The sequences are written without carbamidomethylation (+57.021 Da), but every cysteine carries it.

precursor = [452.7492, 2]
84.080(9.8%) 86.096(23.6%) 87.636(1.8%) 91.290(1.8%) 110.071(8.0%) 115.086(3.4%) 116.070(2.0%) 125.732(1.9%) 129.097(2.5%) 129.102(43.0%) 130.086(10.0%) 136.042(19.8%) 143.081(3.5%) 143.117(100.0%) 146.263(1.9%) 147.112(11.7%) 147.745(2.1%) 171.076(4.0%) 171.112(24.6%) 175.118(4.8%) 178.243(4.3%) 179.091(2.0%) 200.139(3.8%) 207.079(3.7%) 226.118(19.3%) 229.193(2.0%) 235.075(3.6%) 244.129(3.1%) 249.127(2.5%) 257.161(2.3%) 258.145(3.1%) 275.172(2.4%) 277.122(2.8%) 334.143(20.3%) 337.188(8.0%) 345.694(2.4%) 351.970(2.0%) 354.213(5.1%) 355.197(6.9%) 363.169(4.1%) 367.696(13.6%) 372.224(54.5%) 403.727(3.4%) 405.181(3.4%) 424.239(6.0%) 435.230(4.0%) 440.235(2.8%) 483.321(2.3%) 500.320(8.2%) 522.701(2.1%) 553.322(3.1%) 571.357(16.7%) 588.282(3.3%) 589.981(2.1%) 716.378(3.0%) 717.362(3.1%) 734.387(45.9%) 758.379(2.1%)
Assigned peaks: y1 +K (147.112), y2 +Q (275.172), y3 +P (372.224), y4 +K (500.320), y5 +A (571.357), y6 +M[Dioxidation] (734.387), y6++ (367.696), y7++ +L (424.239), b2 +GL (171.112), b3 +M[Dioxidation] (334.143), b4 +A (405.181), y1-H2O (129.102), y1-NH3 (130.086), y2-H2O (257.161), y2-NH3 (258.145), y3-H2O (354.213), y3-NH3 (355.197), y6-NH3 (717.362), a2 (143.117), internal-AK (200.139), internal-M[Dioxidation]A-CO (207.079), internal-PQ (226.118), internal-M[Dioxidation]A (235.075), internal-LM[Dioxidation]-CO (249.127), internal-LM[Dioxidation] (277.122), internal-M[Dioxidation]AK (363.169), immonium K-NH3 (84.080), immonium L/I (86.096)
Peptide: GLM[Dioxidation]AKPQK [0.90]
Modified residues: dioxidation on M3
Elemental formula: C38H69N11O12S
Calculated monoisotopic mass: 903.4848 Da
Error: -1.0 ppm
Explained intensity: 81%
Organism: Prevotella intermedia
Measured neutral mass: 903.484 Da
Order not shown by the fragments: none

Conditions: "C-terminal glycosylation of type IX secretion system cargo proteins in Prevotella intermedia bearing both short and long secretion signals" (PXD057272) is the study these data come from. The specimen is from Prevotella intermedia ATCC 25611 = DSM 20706. Sample conditions: strain: ATCC 25611; medium: brain-heart infusion and tryptic soy broth with hemin, vitamin K and cysteine; time: 24 h growth. The peptides result from digestion with trypsin. Data were collected on Orbitrap Fusion Lumos.